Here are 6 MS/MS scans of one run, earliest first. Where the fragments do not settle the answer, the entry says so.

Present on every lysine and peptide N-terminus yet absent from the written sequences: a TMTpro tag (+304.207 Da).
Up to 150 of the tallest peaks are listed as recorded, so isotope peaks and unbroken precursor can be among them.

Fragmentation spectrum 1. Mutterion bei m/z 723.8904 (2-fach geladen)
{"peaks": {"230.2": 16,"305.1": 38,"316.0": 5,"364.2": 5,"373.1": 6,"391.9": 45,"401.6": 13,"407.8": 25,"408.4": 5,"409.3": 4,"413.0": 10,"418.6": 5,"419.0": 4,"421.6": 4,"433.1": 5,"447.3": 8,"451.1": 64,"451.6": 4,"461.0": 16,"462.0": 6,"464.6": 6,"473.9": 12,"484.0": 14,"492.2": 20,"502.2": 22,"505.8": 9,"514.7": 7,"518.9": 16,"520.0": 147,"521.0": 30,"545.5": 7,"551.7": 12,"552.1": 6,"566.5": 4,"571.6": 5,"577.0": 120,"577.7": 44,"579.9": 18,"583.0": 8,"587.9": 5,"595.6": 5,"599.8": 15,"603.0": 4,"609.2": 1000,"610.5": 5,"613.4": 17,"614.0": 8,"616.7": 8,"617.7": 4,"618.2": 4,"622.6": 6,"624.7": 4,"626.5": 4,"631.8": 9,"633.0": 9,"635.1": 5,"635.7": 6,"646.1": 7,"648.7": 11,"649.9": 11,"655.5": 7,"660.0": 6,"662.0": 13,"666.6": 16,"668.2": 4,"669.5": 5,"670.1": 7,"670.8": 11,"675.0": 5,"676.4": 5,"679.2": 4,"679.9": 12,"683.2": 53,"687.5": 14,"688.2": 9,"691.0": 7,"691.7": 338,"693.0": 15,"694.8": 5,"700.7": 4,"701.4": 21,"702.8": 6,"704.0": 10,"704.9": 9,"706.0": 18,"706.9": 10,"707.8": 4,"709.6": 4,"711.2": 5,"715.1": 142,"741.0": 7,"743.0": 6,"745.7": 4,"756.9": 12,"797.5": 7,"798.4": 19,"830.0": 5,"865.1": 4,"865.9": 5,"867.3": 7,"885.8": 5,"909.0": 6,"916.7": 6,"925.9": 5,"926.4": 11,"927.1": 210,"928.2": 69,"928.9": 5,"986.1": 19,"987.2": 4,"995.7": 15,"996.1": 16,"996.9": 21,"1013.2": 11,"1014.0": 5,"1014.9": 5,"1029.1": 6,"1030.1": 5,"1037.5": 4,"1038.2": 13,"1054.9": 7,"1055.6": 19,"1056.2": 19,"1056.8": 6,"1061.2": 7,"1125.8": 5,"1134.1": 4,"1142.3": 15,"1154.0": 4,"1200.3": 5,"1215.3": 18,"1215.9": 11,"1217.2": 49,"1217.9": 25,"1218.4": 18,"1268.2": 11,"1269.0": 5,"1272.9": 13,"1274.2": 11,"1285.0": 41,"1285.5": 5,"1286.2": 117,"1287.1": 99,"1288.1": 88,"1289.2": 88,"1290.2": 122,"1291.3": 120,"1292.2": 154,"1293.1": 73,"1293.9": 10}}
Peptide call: SQPSM(diox)EK
Est. probability: 0.40
Identified fragments: 927.1 = y5 | 520.0 = b2 | 928.2 = y5 iso1 | 451.1 = y1 | 391.9 = b1 | 521.0 = b2 iso1 | 502.2 = b2-18 | 492.2 = a2

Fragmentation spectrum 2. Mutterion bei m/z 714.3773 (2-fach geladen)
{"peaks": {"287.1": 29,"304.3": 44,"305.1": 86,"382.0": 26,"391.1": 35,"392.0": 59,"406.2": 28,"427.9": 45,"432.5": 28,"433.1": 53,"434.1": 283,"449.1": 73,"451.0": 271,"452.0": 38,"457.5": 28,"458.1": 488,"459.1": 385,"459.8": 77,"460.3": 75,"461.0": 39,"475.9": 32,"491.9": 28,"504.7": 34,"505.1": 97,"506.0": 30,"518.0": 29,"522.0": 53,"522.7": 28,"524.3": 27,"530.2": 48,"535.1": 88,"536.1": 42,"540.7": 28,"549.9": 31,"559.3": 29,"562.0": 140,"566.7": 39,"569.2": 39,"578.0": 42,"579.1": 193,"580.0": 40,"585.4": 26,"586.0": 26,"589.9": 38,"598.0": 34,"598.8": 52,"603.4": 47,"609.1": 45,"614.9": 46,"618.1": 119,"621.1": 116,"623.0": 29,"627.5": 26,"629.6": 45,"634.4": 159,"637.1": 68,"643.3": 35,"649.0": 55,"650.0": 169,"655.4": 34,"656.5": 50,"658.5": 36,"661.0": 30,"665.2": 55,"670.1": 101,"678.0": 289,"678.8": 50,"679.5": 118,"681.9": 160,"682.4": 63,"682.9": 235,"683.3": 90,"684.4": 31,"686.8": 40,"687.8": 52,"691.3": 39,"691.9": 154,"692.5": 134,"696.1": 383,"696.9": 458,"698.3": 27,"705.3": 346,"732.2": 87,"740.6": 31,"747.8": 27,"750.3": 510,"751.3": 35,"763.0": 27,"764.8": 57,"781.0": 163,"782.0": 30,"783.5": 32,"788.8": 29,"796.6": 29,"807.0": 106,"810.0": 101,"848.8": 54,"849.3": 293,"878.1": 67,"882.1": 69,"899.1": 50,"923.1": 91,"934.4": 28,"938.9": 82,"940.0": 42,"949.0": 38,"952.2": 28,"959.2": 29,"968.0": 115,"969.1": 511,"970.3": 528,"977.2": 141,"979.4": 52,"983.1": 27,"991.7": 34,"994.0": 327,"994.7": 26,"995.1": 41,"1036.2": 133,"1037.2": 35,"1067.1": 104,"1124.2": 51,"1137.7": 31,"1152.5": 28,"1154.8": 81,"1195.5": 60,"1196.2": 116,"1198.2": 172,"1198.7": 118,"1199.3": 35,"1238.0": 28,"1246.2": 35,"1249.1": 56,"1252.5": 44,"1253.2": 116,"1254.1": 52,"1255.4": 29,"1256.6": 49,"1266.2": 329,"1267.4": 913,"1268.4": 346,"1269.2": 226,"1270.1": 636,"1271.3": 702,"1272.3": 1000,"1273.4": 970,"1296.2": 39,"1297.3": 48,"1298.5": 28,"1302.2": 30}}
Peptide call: EAIM(diox)TGQSVR
Est. probability: 0.40
Identified fragments: 705.3 = p-18^2 | 434.1 = b1 | 505.1 = b2 | 506.0 = b2 iso1

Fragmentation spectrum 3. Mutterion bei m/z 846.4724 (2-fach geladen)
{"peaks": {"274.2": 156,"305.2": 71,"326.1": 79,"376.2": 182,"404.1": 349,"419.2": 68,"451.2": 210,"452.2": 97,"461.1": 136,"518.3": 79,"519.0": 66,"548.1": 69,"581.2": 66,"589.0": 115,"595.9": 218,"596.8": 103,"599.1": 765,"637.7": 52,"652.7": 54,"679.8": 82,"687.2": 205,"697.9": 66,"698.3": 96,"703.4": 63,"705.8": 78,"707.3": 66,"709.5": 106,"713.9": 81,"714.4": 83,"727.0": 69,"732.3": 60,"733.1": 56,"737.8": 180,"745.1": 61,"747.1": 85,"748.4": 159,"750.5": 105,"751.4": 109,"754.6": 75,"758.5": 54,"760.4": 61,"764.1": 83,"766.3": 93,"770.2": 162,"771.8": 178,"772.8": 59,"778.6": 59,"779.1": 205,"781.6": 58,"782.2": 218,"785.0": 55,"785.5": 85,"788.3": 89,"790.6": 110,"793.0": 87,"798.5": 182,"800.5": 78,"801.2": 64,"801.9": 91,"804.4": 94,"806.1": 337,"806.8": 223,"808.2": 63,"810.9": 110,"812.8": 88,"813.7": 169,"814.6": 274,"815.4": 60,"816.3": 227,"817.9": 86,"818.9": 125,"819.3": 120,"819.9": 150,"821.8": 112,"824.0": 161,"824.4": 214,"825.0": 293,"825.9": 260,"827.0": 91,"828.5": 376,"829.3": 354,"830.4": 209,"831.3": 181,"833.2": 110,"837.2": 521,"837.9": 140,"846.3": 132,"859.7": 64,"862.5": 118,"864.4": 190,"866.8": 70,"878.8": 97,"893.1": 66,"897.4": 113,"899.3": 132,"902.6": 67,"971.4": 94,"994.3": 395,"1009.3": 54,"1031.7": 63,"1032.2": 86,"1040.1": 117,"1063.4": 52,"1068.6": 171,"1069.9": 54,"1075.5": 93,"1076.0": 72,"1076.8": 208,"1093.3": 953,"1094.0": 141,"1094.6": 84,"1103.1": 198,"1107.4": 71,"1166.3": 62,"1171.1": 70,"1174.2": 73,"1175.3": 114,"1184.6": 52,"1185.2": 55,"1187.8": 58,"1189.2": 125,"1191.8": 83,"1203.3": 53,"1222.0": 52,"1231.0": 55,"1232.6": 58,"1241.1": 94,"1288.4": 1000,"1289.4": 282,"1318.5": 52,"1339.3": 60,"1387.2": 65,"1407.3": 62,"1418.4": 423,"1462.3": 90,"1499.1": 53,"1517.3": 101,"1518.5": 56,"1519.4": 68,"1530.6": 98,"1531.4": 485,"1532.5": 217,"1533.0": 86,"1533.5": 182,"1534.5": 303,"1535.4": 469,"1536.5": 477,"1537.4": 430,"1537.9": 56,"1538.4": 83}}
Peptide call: VGGANYQVPVEVR
Est. probability: 0.99
Modifications: only the fixed ones | Matched intensity: 22%
Identified fragments: 1288.4 = y12 | 1093.3 = b8 | 599.1 = y5 | 837.2 = p-18^2 | 1418.4 = b11 | 994.3 = b7 | 404.1 = b1 | 461.1 = b2 | 589.0 = b4 | 698.3 = y6 | 808.2 = y7-18

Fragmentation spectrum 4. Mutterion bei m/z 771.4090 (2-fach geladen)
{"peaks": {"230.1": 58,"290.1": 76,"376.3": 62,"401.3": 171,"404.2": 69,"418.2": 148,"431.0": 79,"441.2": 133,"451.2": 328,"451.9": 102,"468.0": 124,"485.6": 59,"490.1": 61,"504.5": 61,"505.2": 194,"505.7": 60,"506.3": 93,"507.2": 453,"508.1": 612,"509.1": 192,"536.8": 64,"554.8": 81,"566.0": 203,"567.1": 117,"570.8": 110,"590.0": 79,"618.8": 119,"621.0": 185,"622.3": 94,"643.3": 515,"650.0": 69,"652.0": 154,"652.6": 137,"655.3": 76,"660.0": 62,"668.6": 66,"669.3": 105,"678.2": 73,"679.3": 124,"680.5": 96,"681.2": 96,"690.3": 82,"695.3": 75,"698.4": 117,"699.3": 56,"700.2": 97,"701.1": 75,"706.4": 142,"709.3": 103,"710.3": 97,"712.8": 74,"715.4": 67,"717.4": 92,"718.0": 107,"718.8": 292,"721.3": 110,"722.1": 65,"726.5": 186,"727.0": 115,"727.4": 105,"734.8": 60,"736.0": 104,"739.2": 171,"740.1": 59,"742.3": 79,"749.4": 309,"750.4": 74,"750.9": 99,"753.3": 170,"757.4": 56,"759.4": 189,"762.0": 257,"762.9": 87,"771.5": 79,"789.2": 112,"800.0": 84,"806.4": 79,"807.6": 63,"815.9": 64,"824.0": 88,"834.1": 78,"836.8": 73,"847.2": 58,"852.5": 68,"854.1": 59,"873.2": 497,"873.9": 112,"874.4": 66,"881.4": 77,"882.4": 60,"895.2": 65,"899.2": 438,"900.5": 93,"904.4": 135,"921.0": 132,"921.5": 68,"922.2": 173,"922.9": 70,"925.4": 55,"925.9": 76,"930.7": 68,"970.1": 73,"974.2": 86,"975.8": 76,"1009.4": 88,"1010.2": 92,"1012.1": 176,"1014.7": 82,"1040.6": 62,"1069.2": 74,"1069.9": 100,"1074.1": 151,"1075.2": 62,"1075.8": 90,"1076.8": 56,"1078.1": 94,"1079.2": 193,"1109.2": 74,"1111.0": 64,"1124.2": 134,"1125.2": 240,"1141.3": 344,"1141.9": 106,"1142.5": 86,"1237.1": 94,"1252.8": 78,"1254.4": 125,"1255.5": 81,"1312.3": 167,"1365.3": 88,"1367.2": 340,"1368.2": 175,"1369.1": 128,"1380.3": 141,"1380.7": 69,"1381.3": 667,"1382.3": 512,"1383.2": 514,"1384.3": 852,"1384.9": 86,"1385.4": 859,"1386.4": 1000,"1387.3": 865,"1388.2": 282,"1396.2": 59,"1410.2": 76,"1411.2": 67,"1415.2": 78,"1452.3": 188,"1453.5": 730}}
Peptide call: M(diox)SNTELELLR
Est. probability: 0.35
Identified fragments: 643.3 = y5 | 873.2 = y7 | 899.2 = b5 | 1141.3 = b7 | 652.0 = b3-17 | 1254.4 = b8 | 468.0 = b1 | 669.3 = b3 | 1255.5 = b8 iso1 | 742.3 = a4 | 881.4 = b5-18

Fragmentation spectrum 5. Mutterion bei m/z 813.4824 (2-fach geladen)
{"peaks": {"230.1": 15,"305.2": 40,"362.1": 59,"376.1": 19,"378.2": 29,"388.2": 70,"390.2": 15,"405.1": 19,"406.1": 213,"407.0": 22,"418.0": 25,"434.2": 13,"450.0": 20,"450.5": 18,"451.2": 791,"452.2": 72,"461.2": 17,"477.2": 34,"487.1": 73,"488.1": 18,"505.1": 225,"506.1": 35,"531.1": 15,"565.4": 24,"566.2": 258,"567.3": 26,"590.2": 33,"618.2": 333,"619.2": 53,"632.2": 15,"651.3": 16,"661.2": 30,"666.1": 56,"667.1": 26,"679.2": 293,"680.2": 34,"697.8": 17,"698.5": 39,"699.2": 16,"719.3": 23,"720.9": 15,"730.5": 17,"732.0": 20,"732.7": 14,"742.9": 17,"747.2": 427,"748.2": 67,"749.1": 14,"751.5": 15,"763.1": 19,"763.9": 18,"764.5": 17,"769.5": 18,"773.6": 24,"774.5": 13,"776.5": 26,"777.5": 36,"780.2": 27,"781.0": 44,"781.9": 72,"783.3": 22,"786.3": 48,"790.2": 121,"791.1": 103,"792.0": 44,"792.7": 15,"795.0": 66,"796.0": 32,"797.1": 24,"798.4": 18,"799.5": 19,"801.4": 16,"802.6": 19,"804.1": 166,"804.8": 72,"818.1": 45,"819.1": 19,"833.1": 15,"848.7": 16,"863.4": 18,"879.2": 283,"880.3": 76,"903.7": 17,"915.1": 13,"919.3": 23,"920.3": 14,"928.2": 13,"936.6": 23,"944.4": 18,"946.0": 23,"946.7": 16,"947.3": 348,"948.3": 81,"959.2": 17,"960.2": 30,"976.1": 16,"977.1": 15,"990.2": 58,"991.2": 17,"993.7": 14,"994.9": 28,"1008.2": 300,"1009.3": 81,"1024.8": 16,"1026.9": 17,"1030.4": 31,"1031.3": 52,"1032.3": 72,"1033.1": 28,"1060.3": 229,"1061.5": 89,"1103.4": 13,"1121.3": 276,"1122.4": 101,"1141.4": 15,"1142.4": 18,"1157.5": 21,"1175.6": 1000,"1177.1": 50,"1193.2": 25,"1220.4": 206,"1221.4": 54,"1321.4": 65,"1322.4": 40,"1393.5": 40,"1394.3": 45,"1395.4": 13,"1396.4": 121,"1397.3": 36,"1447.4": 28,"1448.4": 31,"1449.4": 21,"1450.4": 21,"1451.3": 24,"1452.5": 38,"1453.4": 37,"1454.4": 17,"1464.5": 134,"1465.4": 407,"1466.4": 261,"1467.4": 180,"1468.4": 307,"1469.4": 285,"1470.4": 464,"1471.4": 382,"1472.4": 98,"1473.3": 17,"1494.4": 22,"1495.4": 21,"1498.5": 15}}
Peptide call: TVIEAELDK
Est. probability: 0.99
Modifications: only the fixed ones | Matched intensity: 55%
Identified fragments: 1175.6 = b8 | 451.2 = y1 | 747.2 = b4 | 947.3 = b6 | 618.2 = b3 | 1008.2 = y6 | 679.2 = y3 | 879.2 = y5 | 1121.3 = y7 | 566.2 = y2 | 1060.3 = b7 | 505.1 = b2 | 406.1 = b1 | 1220.4 = y8 | 804.1 = p-18^2 | 790.2 = y4-18 or a5 | 1122.4 = y7 iso1 | 1009.3 = y6 iso1 | 948.3 = b6 iso1 | 880.3 = y5 iso1 | 487.1 = b2-18 | 452.2 = y1 iso1 | 748.2 = b4 iso1 | 990.2 = y6-18 | 1221.4 = y8 iso1 | 619.2 = b3 iso1 | 818.1 = b5 | 506.1 = b2 iso1 | 680.2 = y3 iso1 | 477.2 = a2 | 590.2 = a3 | 661.2 = y3-18 | 378.2 = a1 | 567.3 = y2 iso1 | 919.3 = a6 | 407.0 = b1 iso1 | 1157.5 = b8-18 | 819.1 = b5 iso1 | 488.1 = b2-18 iso1 | 991.2 = y6-18 iso1

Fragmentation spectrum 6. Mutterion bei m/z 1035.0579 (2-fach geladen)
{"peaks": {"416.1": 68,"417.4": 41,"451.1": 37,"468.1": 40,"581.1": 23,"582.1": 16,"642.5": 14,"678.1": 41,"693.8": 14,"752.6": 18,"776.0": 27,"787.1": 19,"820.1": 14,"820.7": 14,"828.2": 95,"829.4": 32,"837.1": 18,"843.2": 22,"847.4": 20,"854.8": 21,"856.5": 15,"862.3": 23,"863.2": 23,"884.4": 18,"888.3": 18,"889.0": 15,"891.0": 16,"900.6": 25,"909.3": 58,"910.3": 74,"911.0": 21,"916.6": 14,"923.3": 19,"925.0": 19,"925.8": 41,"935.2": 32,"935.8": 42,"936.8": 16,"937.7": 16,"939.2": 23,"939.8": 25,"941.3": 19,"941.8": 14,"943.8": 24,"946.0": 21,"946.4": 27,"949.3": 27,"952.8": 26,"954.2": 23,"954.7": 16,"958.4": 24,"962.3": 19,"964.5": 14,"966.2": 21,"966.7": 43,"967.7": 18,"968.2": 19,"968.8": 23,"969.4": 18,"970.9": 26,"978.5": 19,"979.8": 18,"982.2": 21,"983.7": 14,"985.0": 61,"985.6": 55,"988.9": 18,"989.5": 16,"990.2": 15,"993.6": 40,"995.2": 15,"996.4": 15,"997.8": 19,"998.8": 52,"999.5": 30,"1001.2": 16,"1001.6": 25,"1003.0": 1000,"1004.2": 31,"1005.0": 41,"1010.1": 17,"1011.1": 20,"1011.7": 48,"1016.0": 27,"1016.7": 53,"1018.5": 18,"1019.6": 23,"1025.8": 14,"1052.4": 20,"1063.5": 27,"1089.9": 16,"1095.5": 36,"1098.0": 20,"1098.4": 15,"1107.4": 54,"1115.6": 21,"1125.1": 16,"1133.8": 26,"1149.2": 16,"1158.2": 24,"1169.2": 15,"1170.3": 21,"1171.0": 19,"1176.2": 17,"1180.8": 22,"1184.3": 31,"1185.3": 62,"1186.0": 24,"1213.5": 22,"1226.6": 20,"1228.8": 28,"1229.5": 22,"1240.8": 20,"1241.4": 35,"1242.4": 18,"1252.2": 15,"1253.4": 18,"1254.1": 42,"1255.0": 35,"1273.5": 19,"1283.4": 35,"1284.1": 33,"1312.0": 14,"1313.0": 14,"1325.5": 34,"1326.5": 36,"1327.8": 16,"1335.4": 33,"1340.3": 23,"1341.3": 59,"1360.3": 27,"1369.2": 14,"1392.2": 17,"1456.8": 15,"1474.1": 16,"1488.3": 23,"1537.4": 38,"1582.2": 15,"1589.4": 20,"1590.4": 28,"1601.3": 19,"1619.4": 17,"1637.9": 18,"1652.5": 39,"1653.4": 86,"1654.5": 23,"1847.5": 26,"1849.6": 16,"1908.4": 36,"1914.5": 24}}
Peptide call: YLM(ox)GVGSPDALIDGAIR at M+1
Est. probability: 0.35
Identified fragments: 828.2 = y8 | 416.1 = y4 | 1107.4 = b8-18 | 468.1 = b1 | 1652.5 = b13 | 1184.3 = y12 | 581.1 = b2

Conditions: Species sampled: Bacillus phage SPO1. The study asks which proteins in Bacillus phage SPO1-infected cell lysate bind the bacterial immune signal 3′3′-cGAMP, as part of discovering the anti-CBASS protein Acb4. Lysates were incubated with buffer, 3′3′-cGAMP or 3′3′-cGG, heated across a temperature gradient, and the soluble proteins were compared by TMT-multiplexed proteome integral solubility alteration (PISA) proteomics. Experimental condition: material: phage-infected cell lysate; extract: soluble protein after heat treatment (PISA); multiplexed conditions: buffer control, 3′3′-cGAMP 200 µM, 3′3′-cGG 200 µM; heat gradient 48–58 °C. The protease used was trypsin. Acquisition: CID on Orbitrap Eclipse. Fragment masses are of low resolution, good to about 0.5 m/z.